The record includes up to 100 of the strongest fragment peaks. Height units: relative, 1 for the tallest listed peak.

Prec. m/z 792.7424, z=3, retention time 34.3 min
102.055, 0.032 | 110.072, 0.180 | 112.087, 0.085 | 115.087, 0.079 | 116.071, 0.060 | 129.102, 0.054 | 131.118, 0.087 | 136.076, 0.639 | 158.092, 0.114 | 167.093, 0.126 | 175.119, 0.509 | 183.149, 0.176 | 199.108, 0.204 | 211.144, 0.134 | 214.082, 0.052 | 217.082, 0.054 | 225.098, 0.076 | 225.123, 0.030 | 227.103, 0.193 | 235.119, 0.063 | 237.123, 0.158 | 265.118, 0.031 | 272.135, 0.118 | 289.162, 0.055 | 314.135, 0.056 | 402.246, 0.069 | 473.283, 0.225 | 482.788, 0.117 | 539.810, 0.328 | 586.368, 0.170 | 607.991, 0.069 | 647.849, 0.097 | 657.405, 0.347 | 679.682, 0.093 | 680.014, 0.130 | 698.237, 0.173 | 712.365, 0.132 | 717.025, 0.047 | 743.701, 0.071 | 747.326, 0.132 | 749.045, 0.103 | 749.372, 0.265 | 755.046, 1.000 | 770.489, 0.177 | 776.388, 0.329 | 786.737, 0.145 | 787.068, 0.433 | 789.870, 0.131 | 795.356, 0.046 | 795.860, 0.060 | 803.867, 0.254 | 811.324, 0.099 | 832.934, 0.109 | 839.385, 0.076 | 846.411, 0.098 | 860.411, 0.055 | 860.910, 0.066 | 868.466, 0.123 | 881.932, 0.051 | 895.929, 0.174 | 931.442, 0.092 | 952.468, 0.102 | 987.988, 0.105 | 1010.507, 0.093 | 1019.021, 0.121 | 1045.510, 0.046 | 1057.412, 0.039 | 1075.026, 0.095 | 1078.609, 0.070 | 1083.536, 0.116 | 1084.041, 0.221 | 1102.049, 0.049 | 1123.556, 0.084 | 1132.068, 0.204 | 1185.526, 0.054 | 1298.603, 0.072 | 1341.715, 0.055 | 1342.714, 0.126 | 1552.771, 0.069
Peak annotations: 175.12 (y1+ +R), 289.16 (y2+ +N), 402.25 (y3+ +L), 473.28 (y4+ +A), 586.37 (y5+ +L), 657.41 (y6+ +A), 770.49 (y7+ +L), 482.79 (y8++ +H(cam)), 1078.61 (y9+ +N), 539.81 (y9++), 647.85 (y11++ +SE), 776.39 (y13++ +PC(cam)), 832.93 (y14++ +L), 1019.02 (y17++ +SER), 679.68 (y17+++), 1083.54 (y18++ +E), 1132.07 (y19++ +P), 755.05 (y19+++), 211.14 (b2+ +LP), 712.37 (b6+), 1298.60 (b11+), 803.87 (b13++ +NH(cam)), 860.41 (b14++ +L), 895.93 (b15++ +A), 952.47 (b16++ +L), 987.99 (b17++ +A), 158.09 (y1-NH3+), 272.14 (y2-NH3+), 1010.51 (y17-NH3++), 1075.03 (y18-NH3++), 1123.56 (y19-NH3++), 795.36 (b13-NH3++), 183.15 (a2+), 786.74 (p-H2O+++), 787.07 (p-NH3+++), 199.11 (PE-CO internal), 217.08 (ES internal), 227.10 (PE internal), 314.14 (PES internal), 102.06 (imm(E)), 110.07 (imm(H)), 112.09 (imm(R-NH3)), 680.01 (y17+++ M+1), 795.86 (b13-NH3++ M+1), 860.91 (b14++ M+1), 1084.04 (y18++ M+1)
Matches:
#1 LPESERLPC(cam)SENH(cam)LALALNR (90%)
Mods: carbamidomethylation on C9 and carbamidomethylation on H13 | Error: +1.6 ppm | Cleavages seen: 15 of 19 | From protein: Albumin (ALB, P35747) | Protein positions: 463-482 | Taxon: Equus caballus | Neutral mass: 2375.205 Da | Order not fixed by the main ion series: S4-R6, P8-C9, S10-E11

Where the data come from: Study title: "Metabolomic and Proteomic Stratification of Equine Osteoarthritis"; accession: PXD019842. Sample: Equus caballus. Sample conditions: material: synovial fluid; extract: native (no depletion). For digestion, trypsin was used. Run on Q Exactive.